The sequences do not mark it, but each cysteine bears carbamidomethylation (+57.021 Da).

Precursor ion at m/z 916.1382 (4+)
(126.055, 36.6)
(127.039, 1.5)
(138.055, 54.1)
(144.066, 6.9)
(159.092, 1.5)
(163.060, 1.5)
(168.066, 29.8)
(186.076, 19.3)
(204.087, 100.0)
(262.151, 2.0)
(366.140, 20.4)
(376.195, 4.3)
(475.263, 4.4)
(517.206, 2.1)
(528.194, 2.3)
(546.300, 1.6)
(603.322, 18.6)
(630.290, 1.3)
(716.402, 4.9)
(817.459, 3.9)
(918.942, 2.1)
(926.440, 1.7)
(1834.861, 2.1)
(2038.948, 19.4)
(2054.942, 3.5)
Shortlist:
* WTNDLGSNM(+15.99)TIGAVNSR carrying about 1810 Da of N-glycan of unsettled composition | probable, 90%
Ion assignments:
(126.055, 36.6) = unassigned
(127.039, 1.5) = unassigned
(138.055, 54.1) = ox HexNAc fragment
(144.066, 6.9) = ox HexNAc fragment
(159.092, 1.5) = immonium W
(163.060, 1.5) = unassigned
(168.066, 29.8) = ox HexNAc-2H2O
(186.076, 19.3) = ox HexNAc-H2O
(204.087, 100.0) = ox HexNAc
(262.151, 2.0) = y2
(366.140, 20.4) = ox HexHexNAc
(376.195, 4.3) = y3
(475.263, 4.4) = y4
(517.206, 2.1) = b4
(528.194, 2.3) = ox Hex2HexNAc
(546.300, 1.6) = y5
(603.322, 18.6) = y6
(630.290, 1.3) = b5
(716.402, 4.9) = y7
(817.459, 3.9) = y8
(918.942, 2.1) = unassigned
(926.440, 1.7) = Y0++
(1834.861, 2.1) = unassigned
(2038.948, 19.4) = unassigned
(2054.942, 3.5) = Y1

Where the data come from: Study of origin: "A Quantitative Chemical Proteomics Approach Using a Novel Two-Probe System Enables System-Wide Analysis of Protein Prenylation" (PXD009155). Species in the dataset: Homo sapiens and Mus musculus. Proteolysis was carried out with trypsin. Data acquired on Q Exactive.